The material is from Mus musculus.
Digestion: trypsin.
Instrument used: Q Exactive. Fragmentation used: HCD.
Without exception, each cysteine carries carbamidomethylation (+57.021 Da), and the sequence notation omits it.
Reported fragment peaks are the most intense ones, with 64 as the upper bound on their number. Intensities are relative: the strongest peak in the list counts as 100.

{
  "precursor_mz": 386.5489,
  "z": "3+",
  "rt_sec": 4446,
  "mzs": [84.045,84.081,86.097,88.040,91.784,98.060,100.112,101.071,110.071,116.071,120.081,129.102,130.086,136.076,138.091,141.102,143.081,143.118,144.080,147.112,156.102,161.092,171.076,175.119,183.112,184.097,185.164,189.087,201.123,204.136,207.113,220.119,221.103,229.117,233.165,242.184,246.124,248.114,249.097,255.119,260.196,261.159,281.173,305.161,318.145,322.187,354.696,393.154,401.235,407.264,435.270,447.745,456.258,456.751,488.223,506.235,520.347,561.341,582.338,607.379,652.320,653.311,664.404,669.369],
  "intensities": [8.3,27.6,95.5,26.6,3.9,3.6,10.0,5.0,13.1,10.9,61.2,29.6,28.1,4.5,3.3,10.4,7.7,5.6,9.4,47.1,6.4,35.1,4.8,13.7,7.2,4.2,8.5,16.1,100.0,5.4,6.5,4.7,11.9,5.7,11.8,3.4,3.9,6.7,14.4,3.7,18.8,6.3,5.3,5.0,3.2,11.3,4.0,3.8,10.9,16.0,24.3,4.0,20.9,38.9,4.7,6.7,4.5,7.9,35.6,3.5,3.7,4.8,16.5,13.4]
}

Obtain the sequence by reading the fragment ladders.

Charge 3+ and m/z 386.5489 put the neutral mass of the precursor at 1156.625 Da.

The y series is read from the C-terminus and starts from water plus a proton (19.018):
y1 147.112: +128.094 = K
y2 260.196: +113.084 = L/I
y3 407.264: +147.068 = F
y4 520.347: +113.083 = L/I
y5 607.379: +87.032 = S
y6 664.404: +57.025 = G
The gap from the last y ion to the whole peptide (MH+) is 493.23, which corresponds to an unread stretch

What the steps support is <gap 493.23>GSLFLK; they leave the rest open. Mass does not tell L from I, so L stands for either.

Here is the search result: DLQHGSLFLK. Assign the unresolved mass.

The gap of 493.23 is DLQH, calculated 493.228.
Total: 1156.624 Da calculated, 1156.625 Da from the precursor.

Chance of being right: 99%
Peak identities: {"y1": 147.112, "y2": 260.196, "y3": 407.264, "y3++": 204.136, "y4": 520.347, "y5": 607.379, "y6": 664.404, "y7++": 401.235, "b2": 229.117, "y1-H2O": 129.102, "y1-NH3": 130.086, "y2-H2O": 242.184, "y8-H2O++": 456.258, "y8-NH3++": 456.751, "a1": 88.040, "a2": 201.123, "LF-CO internal": 233.165, "LF internal": 261.159, "imm Q-NH3": 84.045, "imm K-NH3": 84.081, "imm L/I": 86.097, "imm Q": 101.071, "imm H": 110.071, "imm F": 120.081}